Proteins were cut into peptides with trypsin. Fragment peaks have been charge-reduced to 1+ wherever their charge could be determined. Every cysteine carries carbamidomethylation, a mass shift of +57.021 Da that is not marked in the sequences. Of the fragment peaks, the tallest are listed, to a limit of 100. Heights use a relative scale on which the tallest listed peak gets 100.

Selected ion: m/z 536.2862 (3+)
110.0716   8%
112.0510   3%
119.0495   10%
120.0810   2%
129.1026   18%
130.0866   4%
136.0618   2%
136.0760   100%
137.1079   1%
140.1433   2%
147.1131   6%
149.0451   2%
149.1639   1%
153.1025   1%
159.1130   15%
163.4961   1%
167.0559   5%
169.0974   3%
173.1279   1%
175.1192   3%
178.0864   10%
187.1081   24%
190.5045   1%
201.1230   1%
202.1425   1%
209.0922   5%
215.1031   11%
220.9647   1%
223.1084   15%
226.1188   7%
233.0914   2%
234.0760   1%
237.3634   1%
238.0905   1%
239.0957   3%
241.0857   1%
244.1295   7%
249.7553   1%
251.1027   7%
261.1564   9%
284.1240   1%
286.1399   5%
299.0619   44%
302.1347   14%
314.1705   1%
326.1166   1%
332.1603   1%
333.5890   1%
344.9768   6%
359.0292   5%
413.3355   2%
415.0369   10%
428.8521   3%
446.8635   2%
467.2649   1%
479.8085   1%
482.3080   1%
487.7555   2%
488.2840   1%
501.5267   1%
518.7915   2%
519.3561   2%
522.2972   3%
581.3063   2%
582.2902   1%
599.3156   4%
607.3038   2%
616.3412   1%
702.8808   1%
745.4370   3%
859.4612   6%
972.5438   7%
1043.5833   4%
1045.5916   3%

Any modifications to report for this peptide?
No modification to report.

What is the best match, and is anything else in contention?
#1 YSVDVALDKQNINK [very strong]

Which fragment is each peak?
147.1131 is y1, 261.1564 is y2, 488.2840 is y4, 616.3412 is y5, 859.4612 is y7, 972.5438 is y8, 1043.5833 is y9, 522.2972 is y9++, 251.1027 is b2, 129.1026 is y1-H2O, 130.0866 is y1-NH3, 244.1295 is y2-NH3, 599.3156 is y5-NH3, 233.0914 is b2-H2O, 332.1603 is b3-H2O, 223.1084 is a2, 284.1240 is internal SVD-H2O, 286.1399 is internal DVA, 302.1347 is internal SVD, 314.1705 is internal VDV, 136.0760 is imm(Y)